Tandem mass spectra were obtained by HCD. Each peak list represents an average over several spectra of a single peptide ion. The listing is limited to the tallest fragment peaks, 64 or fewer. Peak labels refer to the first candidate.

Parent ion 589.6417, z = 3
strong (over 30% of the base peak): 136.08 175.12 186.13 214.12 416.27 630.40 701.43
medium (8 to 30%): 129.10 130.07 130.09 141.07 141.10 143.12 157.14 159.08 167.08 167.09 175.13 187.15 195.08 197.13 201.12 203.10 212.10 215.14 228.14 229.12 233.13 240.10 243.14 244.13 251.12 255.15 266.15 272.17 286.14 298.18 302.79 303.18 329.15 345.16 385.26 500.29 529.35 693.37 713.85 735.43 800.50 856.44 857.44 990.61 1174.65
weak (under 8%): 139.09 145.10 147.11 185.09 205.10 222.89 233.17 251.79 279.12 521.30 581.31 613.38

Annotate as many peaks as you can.
y1 175.12, a2 186.13, b2 214.12, y2 303.18, b3 345.16, y3 416.27, y4 529.35, y5-NH3 613.38, y5 630.40, y6 701.43, y7 800.50, y11 1174.65

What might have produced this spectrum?
[Carbamidomethyl]-GVMFTGSTEVATLLQR
Assignment confidence: highly likely, 95%

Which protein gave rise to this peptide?
Bifunctional protein PutA (putA, P09546), residues 850 to 865.

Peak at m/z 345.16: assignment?
At m/z 345.16: b3, corresponding to the first 3 residues (GVM), charge 1+.

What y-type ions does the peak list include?
y1, y2, y3, y4, y5, y6, y7 and y11.

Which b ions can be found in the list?
b2 and b3.